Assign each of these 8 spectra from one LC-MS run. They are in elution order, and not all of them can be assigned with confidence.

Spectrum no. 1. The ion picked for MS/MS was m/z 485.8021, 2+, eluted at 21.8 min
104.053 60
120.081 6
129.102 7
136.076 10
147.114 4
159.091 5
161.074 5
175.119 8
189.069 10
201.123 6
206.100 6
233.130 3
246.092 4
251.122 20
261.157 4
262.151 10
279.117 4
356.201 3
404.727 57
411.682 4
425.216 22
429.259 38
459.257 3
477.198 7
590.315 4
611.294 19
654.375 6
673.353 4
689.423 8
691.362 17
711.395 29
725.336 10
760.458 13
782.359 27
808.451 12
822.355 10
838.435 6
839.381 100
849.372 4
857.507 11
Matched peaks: y1 (147.11) | y6 (689.42) | y7 (760.46) | y8 (857.51) | y8²⁺ (429.26) | b7 (711.40) | y1-H2O (129.10)
First choice: IPANITTIK
Chance of being right: 0.99
Runners-up: none found
Mass error: +3.9 ppm; Source protein: LUD domain-containing protein (Celly_0574, F0RAL6); Residues: 165-173; Stretches of unproven order: N4-T7
Looks chimeric with: MGGNWYSR (2+), giving y1 (175.12) | b2 (189.07) | b3 (246.09) | y2 (262.15) | y3 (425.22) | y4 (611.29) | y5 (725.34) | y6 (782.36) | y7 (839.38)

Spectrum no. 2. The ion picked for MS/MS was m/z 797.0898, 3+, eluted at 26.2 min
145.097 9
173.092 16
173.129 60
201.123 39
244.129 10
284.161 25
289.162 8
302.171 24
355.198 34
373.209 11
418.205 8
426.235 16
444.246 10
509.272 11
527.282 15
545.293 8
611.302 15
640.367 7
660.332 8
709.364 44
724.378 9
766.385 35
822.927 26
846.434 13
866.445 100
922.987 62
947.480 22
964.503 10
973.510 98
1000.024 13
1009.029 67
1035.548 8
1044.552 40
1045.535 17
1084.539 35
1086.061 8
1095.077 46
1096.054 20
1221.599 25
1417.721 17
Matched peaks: y3 (289.16) | y4 (418.21) | y6 (660.33) | y8 (846.43) | y9 (947.48) | y10 (1084.54) | y11 (1221.60) | y11²⁺ (611.30) | y13 (1417.72) | y13²⁺ (709.36) | y14²⁺ (766.39) | y15²⁺ (822.93) | y16²⁺ (866.45) | y17²⁺ (922.99) | y18²⁺ (973.51) | y19²⁺ (1009.03) | y20²⁺ (1044.55) | y21²⁺ (1095.08) | b2 (201.12) | b3 (302.17) | b4 (373.21) | b5 (444.25) | b6 (545.29) | y18-H2O²⁺ (964.50) | y19-H2O²⁺ (1000.02) | y20-H2O²⁺ (1035.55) | y21-H2O²⁺ (1086.06) | b3-H2O (284.16) | b4-H2O (355.20) | b5-H2O (426.24) | b6-H2O (527.28) | b7-H2O (640.37) | a2 (173.13) | int TA-CO (145.10) | int TA (173.09) | int TAA (244.13)
First choice: SLTAATLSINPVHHTSVIEEGGR
Chance of being right: 0.99
Runners-up: none found
Mass error: +3.3 ppm; Source protein: Peptidase S41 (Celly_0152, F0RGG2); Residues: 202-224; Stretches of unproven order: S1-L2, P11-V12, S16-V17, I18-E19, G21-R23

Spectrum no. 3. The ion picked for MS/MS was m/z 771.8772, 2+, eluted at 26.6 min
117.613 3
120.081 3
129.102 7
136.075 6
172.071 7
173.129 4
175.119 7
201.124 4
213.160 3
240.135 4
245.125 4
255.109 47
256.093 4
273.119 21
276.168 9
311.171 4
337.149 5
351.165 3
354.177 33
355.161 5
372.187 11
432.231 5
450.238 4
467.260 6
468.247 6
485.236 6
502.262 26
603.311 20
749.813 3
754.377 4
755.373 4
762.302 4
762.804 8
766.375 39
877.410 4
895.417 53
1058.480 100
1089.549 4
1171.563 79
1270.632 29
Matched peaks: y1 (175.12) | y2 (276.17) | y4 (502.26) | y5 (603.31) | y6 (766.38) | y7 (895.42) | y8 (1058.48) | y9 (1171.56) | y10 (1270.63) | b2 (172.07) | b3 (273.12) | b4 (372.19) | y4-NH3 (485.24) | y7-H2O (877.41) | b3-H2O (255.11) | b3-NH3 (256.09) | b4-H2O (354.18) | b4-NH3 (355.16) | b5-H2O (467.26) | b5-NH3 (468.25) | a3 (245.13) | int TV-CO (173.13) | int TV (201.12) | int VL (213.16) | imm(Y) (136.08)
First choice: NGTVLYEYTPETR
Chance of being right: 0.99
Runners-up: none found
Mass error: +2.4 ppm; Source protein: Peptidoglycan glycosyltransferase (Celly_1413, F0RHX6); Residues: 609-621; Stretches of unproven order: N1-G2, P10-E11

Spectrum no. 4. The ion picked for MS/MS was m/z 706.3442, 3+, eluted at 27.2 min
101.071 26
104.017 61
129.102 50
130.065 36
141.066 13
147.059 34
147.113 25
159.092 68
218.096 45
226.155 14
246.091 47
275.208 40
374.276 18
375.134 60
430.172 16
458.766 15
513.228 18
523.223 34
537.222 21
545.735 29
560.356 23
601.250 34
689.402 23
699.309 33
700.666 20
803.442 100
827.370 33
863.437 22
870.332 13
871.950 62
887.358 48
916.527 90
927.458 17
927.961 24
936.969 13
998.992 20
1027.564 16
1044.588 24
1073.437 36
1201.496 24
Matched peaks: y1 (147.11) | y2 (275.21) | y3 (374.28) | y4 (560.36) | y5 (689.40) | y6 (803.44) | y7 (916.53) | y7²⁺ (458.77) | y8 (1044.59) | y14²⁺ (871.95) | b2 (246.09) | b3 (375.13) | b8 (887.36) | b9 (1073.44) | b9²⁺ (537.22) | b10 (1201.50) | b10²⁺ (601.25) | y1-H2O (129.10) | y8-NH3 (1027.56) | y14-NH3²⁺ (863.44) | y15-H2O²⁺ (927.46) | y15-NH3²⁺ (927.96) | b8-NH3 (870.33) | a1 (147.06) | a2 (218.10) | precursor-NH3³⁺ (700.67) | int PK (226.16) | int DWQ (430.17) | int PKGDD (513.23) | int PKGDDW (699.31) | imm(Q) (101.07) | imm(W) (159.09)
First choice: C[+71.0371]AEPKGDDWQINEWVKK
Chance of being right: 0.90
Runners-up: none found
Source protein: 2,3,4,5-tetrahydropyridine-2,6-dicarboxylate N-succinyltransferase (Celly_0077, F0RFH0); Residues: 41-57

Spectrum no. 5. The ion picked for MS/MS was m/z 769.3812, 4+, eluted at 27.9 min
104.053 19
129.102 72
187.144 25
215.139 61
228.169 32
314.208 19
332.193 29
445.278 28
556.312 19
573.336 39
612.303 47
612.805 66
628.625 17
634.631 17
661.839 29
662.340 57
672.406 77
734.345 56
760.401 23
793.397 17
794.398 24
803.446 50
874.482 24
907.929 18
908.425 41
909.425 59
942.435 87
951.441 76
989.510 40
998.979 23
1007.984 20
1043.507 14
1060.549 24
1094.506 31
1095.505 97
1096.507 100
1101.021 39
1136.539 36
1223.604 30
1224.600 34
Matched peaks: y3 (332.19) | y4 (445.28) | y5 (573.34) | y6 (672.41) | y7 (803.45) | y8 (874.48) | y9 (989.51) | y10 (1060.55) | b17²⁺ (907.93) | b18²⁺ (951.44) | b18³⁺ (634.63) | b19²⁺ (1007.98) | b20²⁺ (1043.51) | b21²⁺ (1101.02) | b21³⁺ (734.35) | b22²⁺ (1136.54) | y1-H2O (129.10) | y5-NH3 (556.31) | b18-H2O²⁺ (942.44) | b19-H2O²⁺ (998.98) | imm(M) (104.05)
First choice: VANVVGHTMQYHPHGDASIADAMVQIGQK
Chance of being right: 0.90
Runners-up: none found
Mass error: +3.1 ppm; Source protein: DNA topoisomerase (ATP-hydrolyzing) (Celly_2984, F0RCR9); Residues: 75-103; Stretches of unproven order: V1-A17, G27-K29
Looks chimeric with: TLVKWDTFNGAAGR (2+), giving b2 (215.14) | b3 (314.21) | y8 (793.40) | y9 (908.43) | y10 (1094.51)

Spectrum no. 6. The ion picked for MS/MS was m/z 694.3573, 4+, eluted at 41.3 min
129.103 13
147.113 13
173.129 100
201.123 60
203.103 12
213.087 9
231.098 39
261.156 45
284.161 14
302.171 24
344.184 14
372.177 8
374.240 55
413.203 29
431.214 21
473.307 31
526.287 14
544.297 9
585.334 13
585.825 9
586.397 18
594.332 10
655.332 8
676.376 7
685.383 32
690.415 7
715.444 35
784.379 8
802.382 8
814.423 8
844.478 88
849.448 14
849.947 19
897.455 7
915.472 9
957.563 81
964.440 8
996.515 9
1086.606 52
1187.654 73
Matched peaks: y1 (147.11) | y6 (690.42) | y16²⁺ (849.45) | b9 (964.44) | y1-H2O (129.10) | y9-H2O (957.56) | b7-H2O (802.38) | y16²⁺ iso1 (849.95)
First choice: GLSHFFMGSIGEDVANHATIPVVTFK
Chance of being right: 0.60
Runners-up: none of these [0.40]
Looks chimeric with: SLTELEELVINK (2+), giving b2 (201.12) | y2 (261.16) | b3 (302.17) | y3 (374.24) | b4 (431.21) | y4 (473.31) | b5 (544.30) | y7 (844.48) | b8 (915.47) | y9 (1086.61) | y10 (1187.65)

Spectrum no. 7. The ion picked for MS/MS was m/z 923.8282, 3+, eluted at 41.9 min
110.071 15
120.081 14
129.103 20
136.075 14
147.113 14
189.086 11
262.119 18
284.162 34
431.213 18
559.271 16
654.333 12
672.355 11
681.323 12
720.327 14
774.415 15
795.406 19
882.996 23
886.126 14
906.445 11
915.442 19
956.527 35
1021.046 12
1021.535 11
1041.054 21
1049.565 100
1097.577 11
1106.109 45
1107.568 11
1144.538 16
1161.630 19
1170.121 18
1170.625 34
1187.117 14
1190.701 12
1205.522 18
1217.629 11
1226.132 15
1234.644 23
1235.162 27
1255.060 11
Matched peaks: y1 (147.11) | y15²⁺ (883.00) | y16²⁺ (956.53) | y17²⁺ (1021.05) | y18²⁺ (1049.57) | y19²⁺ (1106.11) | y20²⁺ (1170.12) | y21²⁺ (1234.64) | b2 (189.09) | b4 (431.21) | b5 (559.27) | b6 (672.36) | y1-H2O (129.10) | y18-NH3²⁺ (1041.05) | y19-NH3²⁺ (1097.58) | y20-NH3²⁺ (1161.63) | y21-NH3²⁺ (1226.13) | b3-H2O (284.16) | b21-H2O²⁺ (1170.63) | imm(H) (110.07) | imm(F) (120.08)
First choice: TSLEQLGEFGLINHLTKDFTLQHK
Chance of being right: 0.90
Runners-up: none found
Mass error: +4.7 ppm; Source protein: Thiamine-monophosphate kinase (thiL, F0R9K3); Residues: 10-33; Stretches of unproven order: T1-S2, G10-H23

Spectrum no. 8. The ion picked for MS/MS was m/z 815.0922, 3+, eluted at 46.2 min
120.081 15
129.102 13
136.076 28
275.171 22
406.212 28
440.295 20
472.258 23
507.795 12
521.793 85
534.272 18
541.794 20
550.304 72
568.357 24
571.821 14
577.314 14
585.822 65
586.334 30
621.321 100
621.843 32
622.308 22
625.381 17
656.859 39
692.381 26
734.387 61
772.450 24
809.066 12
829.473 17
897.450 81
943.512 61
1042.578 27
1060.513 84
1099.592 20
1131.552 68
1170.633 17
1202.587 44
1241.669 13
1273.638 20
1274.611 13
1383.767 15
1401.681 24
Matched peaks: y3 (275.17) | y4 (406.21) | y5 (534.27) | y7 (734.39) | y8 (897.45) | y9 (1060.51) | y10 (1131.55) | y11 (1202.59) | y12 (1273.64) | y14 (1401.68) | b4 (440.30) | b5 (568.36) | b6 (625.38) | b7 (772.45) | b8 (829.47) | b9 (943.51) | b9²⁺ (472.26) | b10 (1042.58) | b10²⁺ (521.79) | b11 (1099.59) | b11²⁺ (550.30) | b12 (1170.63) | b12²⁺ (585.82) | b13 (1241.67) | b14²⁺ (656.86) | b15²⁺ (692.38) | y1-H2O (129.10) | b11-NH3²⁺ (541.79) | b12-NH3²⁺ (577.31) | imm(F) (120.08) | imm(Y) (136.08)
First choice: RAIVQGFGNVGAAAAYYLSQMGAK
Chance of being right: 0.99
Runners-up: none found
Mass error: +2.9 ppm; Source protein: Glu/Leu/Phe/Val dehydrogenase (Celly_2037, F0RDU8); Residues: 208-231; Stretches of unproven order: R1-V4, L18-S19, G22-K24

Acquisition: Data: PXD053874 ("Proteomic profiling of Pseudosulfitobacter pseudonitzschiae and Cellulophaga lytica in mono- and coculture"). Species in the dataset: Cellulophaga lytica and Pseudosulfitobacter pseudonitzschiae. Sample details: material: cells from agar colonies; medium: RMAR agar (1.2% agar). Cleaved with trypsin. The instrument in this experiment was Orbitrap Exploris 480; ions were fragmented by HCD.